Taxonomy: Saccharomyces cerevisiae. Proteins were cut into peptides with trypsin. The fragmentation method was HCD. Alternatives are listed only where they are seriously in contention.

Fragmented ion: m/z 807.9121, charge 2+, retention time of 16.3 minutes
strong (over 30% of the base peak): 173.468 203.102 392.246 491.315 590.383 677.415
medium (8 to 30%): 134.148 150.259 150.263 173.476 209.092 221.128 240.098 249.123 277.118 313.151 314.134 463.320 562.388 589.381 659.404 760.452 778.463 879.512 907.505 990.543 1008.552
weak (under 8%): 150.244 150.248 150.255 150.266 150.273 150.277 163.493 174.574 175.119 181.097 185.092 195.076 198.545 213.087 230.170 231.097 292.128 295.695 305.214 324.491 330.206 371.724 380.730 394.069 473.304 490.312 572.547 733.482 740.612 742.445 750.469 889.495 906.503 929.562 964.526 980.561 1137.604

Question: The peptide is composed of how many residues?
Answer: Residues: 12.

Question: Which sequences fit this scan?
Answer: [iTRAQ8plex]-SVVSTETFEQPS
Est. probability: 99%
Competing matches: none found

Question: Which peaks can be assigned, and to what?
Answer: 203.102 = y2, 491.315 = b2, 590.383 = b3, 392.246 = b1, 677.415 = b4, 907.505 = b6, 760.452 = b5-H2O, 659.404 = b4-H2O, 990.543 = b7-H2O, 778.463 = b5, 1008.552 = b7, 463.320 = a2, 249.123 = TF internal, 221.128 = TF-CO internal, 314.134 = y3-NH3, 313.151 = y3-H2O, 277.118 = FE internal, 562.388 = a3, 879.512 = a6, 980.561 = a7, 213.087 = TE-H2O internal, 889.495 = b6-H2O, 473.304 = b2-H2O, 231.097 = TE internal, 750.469 = a5, 305.214 = tag ion, 185.092 = y2-H2O, 1137.604 = b8-H2O

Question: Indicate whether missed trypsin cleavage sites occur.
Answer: The peptide contains none.

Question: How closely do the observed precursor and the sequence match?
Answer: From the calculated m/z, 807.9118, an error of +0.3 ppm follows.

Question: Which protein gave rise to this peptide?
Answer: Large ribosomal subunit protein eL27A (RPL27A, P0C2H6), residues 94 to 105 (other genes whose proteins hold it: 1).

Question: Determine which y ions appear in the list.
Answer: y2.